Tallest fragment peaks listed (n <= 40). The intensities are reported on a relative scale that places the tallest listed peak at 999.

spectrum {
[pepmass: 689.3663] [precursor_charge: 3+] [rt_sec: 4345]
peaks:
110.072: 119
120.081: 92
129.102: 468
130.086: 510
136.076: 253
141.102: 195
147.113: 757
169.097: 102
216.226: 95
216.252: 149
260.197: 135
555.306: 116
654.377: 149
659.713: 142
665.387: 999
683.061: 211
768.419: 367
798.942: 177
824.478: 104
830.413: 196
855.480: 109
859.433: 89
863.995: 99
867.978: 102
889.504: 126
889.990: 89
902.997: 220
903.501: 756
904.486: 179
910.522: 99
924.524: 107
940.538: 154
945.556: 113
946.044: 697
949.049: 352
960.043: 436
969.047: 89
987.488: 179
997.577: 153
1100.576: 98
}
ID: VRAPMVNPTLGAHEADFLK, 99%
Modifications: none
Elemental formula: C92H148N26O26S
Backbone bonds with an ion: 9 of 18
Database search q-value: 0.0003
Residues whose order the peaks leave open: V1-M5, P8-T9, G11-A12, H13-D16
Ion assignments: 110.07 (imm. H), 120.08 (b2-NH3^2+), 129.10 (y1-H2O), 130.09 (y1-NH3), 147.11 (y1), 260.20 (y2), 555.31 (b5), 654.38 (b6), 768.42 (b7), 830.41 (b16^2+), 859.43 (y7), 987.49 (y9), 1100.58 (y10)

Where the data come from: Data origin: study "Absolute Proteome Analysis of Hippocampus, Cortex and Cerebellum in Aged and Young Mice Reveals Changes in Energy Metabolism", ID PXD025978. Taxon: Mus musculus. Recorded for this sample: strain: C57BL/10J; extract: SDS lysate, MED FASP LysC and trypsin digest. Enzyme used for proteolysis: trypsin. Fragmentation by HCD; spectra measured on Q Exactive HF.